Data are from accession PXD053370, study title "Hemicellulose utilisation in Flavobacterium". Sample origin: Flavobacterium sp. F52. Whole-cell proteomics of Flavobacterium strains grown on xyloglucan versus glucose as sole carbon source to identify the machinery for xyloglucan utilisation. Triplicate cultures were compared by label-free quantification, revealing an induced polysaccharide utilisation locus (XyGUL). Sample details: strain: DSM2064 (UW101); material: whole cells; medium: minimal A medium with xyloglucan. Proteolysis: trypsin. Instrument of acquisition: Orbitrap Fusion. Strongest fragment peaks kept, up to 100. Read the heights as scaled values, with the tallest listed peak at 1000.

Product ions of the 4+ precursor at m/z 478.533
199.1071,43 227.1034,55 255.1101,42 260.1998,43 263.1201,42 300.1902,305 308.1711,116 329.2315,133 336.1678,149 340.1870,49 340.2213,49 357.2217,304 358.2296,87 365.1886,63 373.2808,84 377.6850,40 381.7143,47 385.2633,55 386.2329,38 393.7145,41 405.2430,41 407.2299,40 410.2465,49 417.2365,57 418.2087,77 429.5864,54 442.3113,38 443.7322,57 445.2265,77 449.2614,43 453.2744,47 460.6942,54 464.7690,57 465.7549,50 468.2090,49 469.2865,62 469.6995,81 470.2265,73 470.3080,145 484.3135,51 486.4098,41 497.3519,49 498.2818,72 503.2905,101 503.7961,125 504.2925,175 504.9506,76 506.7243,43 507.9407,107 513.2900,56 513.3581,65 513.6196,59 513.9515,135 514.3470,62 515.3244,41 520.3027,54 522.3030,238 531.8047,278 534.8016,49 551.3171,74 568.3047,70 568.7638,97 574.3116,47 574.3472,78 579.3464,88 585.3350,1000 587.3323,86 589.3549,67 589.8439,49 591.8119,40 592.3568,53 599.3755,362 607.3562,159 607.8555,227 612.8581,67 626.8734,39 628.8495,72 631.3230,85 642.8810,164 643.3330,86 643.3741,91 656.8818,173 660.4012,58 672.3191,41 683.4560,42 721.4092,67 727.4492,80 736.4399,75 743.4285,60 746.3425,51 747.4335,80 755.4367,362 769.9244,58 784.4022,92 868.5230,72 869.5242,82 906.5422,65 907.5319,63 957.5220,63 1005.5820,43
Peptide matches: {"RTVIDLGIHGLHPELIK": "99%"}
PTMs: none; Molecular formula: C87H147N25O23; Explained intensity: 56%; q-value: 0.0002; Source protein: Ribonuclease Y (rny, A0A444VW74); Residues: 304-320; Neutral mass: 1910.103 Da
Assignments: internal PE-CO 199.11; internal PE 227.10; y2 260.20; y5^2 300.19; internal GIH 308.17; a3 329.23; internal PEL 340.19; b3 357.22; y3 373.28; y10^3 386.23; y11^3 405.24; a4 442.31; b4-NH3 453.27; b4 470.31; y4-H2O 484.31; b9^2 503.29; b9^2+i 503.80; y9-H2O^2 513.29; b14^3 513.62; y9^2 522.30; b10^2 531.80; b15^3 551.32; b5-NH3 568.30; b11-H2O^2 579.35; b5 585.34; y5 599.38; y11^2 607.36; y11^2+i 607.86; b12^2 656.88; y13^2 721.41; a7 727.45; y6 736.44; b7 755.44; b14^2 769.92; b8 868.52; y8 906.54; b9 1005.58